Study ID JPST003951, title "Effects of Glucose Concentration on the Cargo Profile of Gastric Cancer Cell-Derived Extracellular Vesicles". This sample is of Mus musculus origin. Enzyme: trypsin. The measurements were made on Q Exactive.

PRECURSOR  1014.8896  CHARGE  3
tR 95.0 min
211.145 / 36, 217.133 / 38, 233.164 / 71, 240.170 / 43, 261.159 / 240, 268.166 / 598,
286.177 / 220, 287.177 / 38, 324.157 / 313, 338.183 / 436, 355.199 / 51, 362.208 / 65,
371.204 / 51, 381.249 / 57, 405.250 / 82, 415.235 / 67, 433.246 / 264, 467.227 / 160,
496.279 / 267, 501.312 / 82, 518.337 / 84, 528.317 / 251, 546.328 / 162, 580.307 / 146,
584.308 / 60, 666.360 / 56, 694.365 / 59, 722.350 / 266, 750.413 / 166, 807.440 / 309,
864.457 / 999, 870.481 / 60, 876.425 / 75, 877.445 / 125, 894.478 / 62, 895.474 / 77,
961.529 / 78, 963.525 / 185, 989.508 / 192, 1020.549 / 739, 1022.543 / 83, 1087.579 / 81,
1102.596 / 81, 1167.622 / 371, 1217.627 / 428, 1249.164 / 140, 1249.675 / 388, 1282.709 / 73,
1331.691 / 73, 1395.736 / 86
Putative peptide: ATLFLPPEPGPFPGIIDLFGVGGGLLEYR
Confidence: very high, 99%
Competing matches: none
Molecular formula: C147H220N32O38
Calculated mass: 3041.6266 Da
Error: +6.7 ppm
Bond coverage: 14 of 28
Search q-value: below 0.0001
Annotation:
338.18 → y2 +YR
467.23 → y3 +E
580.31 → y4 +L
750.41 → y6 +GL
807.44 → y7 +G
864.46 → y8 +G
963.53 → y9 +V
1020.55 → y10 +G
1167.62 → y11 +F
584.31 → y11^2
1395.74 → y13 +DL
1087.58 → y21^2
1249.16 → y24^2 +PPE
286.18 → b3 +ATL
433.25 → b4 +F
546.33 → b5 +L
268.17 → b3-H2O
415.24 → b4-H2O
528.32 → b5-H2O
1102.60 → b11-H2O
1249.68 → b12-H2O
405.25 → a4
518.34 → a5
211.15 → internal LP
233.16 → internal LF-CO
261.16 → internal LF
324.16 → internal PPE
362.21 → internal TLF
381.25 → internal PGII
496.28 → internal PGIID